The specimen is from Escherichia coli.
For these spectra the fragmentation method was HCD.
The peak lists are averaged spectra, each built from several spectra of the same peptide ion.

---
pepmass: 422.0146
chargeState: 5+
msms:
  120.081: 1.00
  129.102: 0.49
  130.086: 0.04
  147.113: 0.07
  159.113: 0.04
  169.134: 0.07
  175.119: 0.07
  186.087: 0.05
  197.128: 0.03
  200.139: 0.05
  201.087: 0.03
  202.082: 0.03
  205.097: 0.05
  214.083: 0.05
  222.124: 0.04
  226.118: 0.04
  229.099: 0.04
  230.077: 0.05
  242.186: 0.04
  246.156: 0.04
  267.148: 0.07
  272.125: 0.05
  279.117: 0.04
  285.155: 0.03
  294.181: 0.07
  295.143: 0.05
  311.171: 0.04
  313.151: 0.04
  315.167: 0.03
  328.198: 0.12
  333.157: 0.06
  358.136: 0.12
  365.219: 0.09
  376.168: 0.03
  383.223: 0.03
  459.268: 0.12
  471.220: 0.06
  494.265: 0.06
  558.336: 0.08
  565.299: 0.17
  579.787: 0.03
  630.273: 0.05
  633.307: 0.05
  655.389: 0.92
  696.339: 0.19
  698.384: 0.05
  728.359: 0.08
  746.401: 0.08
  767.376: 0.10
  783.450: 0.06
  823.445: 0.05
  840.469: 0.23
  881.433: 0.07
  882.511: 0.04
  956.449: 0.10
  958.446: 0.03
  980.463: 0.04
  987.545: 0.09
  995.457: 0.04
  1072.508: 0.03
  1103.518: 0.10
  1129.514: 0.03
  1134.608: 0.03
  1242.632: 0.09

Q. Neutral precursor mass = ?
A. In daltons, 2105.037, from (m/z − 1.00728) × 5.

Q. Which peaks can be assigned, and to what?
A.
175.119: y1
246.156: y2
459.268: y4
558.336: y5
655.389: y6
328.198: y6^2
783.450: y7
840.469: y8
987.545: y9
1134.608: y10
230.077: b2
358.136: b3
471.220: b4
728.359: b6
823.445: y8-NH3
202.082: a2
169.134: int. PV-CO
186.087: int. GQ
197.128: int. PV
205.097: int. FG
226.118: int. QP
242.186: int. LK
267.148: int. FF-CO
285.155: int. NVA
295.143: int. FF
311.171: int. PVN
333.157: int. FGQ
120.081: imm F

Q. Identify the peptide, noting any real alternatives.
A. NDQLKEPM(ox)FFGQPVNVAR
Probability correct: 98%

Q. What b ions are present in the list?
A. b2, b3, b4 and b6.